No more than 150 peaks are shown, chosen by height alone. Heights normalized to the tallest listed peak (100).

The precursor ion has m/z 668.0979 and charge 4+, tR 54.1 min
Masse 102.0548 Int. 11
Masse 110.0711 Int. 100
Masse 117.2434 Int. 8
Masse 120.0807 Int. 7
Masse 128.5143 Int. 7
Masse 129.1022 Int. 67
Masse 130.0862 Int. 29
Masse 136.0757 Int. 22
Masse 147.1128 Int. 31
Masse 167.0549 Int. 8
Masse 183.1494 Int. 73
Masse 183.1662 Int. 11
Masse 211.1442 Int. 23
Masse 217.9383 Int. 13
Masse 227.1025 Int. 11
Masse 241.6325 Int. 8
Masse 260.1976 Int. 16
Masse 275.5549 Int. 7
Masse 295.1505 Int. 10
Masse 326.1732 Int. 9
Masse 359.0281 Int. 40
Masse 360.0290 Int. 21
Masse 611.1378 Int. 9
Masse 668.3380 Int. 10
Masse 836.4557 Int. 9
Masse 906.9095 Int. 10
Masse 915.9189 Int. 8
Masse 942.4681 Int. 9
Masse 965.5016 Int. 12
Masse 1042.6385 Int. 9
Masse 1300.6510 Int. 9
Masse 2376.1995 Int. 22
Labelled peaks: 102.0548 -> immonium E, 110.0711 -> immonium H, 120.0807 -> immonium F, 129.1022 -> y1-H2O, 130.0862 -> y1-NH3, 136.0757 -> immonium Y, 147.1128 -> y1, 260.1976 -> y2, 326.1732 -> int(PEV), 836.4557 -> y7, 942.4681 -> y16++, 965.5016 -> y8
Top candidate: KPIYGVQFHPEVAHTEYGNEILK (0.60)

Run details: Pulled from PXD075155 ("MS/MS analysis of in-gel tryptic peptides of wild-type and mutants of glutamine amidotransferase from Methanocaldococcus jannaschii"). The sample analysed here came from Methanocaldococcus jannaschii. The study asks which residues near Asn109 catalyse its conversion to a stable succinimide in Methanocaldococcus jannaschii glutamine amidotransferase (MjGATase). Wild-type and single and double point-mutant proteins were purified, digested in-gel with trypsin and analysed by LC-MS/MS. The goal was to measure the proportions of intact Asn109, succinimide and Asp/isoAsp forms. Digested with trypsin. Data were collected on Q Exactive HF.